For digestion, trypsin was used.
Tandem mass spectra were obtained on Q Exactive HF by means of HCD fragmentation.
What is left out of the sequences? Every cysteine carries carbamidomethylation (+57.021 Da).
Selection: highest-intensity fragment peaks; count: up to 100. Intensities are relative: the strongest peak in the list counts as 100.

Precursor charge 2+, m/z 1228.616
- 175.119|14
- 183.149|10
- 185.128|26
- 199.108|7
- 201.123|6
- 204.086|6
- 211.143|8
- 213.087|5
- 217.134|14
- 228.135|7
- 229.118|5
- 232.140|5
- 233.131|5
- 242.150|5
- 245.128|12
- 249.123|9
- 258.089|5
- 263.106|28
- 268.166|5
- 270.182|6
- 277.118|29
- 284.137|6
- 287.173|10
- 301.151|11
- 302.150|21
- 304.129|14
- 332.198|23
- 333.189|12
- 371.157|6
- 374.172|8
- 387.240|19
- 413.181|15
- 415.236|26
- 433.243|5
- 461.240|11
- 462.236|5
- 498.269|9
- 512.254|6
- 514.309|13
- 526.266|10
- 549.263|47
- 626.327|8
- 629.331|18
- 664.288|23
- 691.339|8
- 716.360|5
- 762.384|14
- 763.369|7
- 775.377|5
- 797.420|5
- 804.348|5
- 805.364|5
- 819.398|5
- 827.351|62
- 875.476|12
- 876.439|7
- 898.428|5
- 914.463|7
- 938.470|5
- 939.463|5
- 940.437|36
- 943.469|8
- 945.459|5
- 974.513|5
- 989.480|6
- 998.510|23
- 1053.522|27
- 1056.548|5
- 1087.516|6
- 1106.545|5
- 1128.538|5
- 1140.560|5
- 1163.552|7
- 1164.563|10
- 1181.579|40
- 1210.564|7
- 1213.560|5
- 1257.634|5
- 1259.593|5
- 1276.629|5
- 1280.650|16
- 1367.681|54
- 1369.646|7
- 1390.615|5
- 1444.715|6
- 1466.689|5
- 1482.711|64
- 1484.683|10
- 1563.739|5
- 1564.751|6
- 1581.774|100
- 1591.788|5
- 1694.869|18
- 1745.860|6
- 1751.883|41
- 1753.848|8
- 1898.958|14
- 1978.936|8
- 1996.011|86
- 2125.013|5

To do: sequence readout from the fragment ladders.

Neutral precursor mass: 2455.217 Da, from m/z 1228.616 at charge 2+.

The y series is read from the C-terminus and starts from water plus a proton (19.018):
y1 175.119: +156.101 = R
y2 232.140: +57.021 = G
y3 333.189: +101.049 = T
y4 462.236: +129.047 = E
y5 549.263: +87.027 = S
y6 664.288: +115.025 = D
y7 827.351: +163.063 = Y
y8 940.437: +113.086 = L/I
y9 1053.522: +113.085 = L/I
y10 1181.579: +128.057 = Q
y11 1280.650: +99.071 = V
y12 1367.681: +87.031 = S
y13 1482.711: +115.030 = D
y14 1581.774: +99.063 = V
y15 1694.869: +113.095 = L/I
y16 1751.883: +57.014 = G
y17 1898.958: +147.075 = F
y18 1996.011: +97.053 = P
Delta mass, final y ion to intact peptide (MH+): 460.21 = unidentified residues

b series (read from the N-terminus; start 1.007, a proton):
b2 185.128: +184.121 = possibly A + L/I
b3 332.198: +147.070 = F
b4 461.240: +129.042 = E
b? 762.384: +301.144 = unidentified residues
b? 875.476: +113.092 = L/I

Together the steps give [184.121 Da]FEPFGLVDSVQLLYDSETGR, with each open stretch written as its mass. Any L could be I.

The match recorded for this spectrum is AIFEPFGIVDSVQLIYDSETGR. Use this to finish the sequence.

AI weighs 184.121, for the gap of 184.121.
Its calculated mass is 2455.227 Da, and the precursor gives 2455.217.

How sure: high, 99%
Identified fragments: 175.119 -> y1, 185.128 -> b2, 217.134 -> int(PF-CO), 228.135 -> int(VQ), 232.140 -> y2, 242.150 -> int(QL), 245.128 -> int(PF), 249.123 -> int(FE-CO), 270.182 -> int(GIV), 277.118 -> int(FE), 302.150 -> int(PFG), 332.198 -> b3, 333.189 -> y3, 374.172 -> int(FEP), 415.236 -> int(PFGI), 433.243 -> a4, 461.240 -> b4, 462.236 -> y4, 549.263 -> y5, 629.331 -> int(PFGIVD), 664.288 -> y6, 762.384 -> b7, 827.351 -> y7, 875.476 -> b8, 876.439 -> y16^2, 940.437 -> y8, 998.510 -> y18^2, 1053.522 -> y9, 1164.563 -> y10-NH3, 1181.579 -> y10, 1280.650 -> y11, 1367.681 -> y12, 1482.711 -> y13, 1564.751 -> y14-NH3, 1581.774 -> y14, 1694.869 -> y15, 1751.883 -> y16, 1898.958 -> y17, 1996.011 -> y18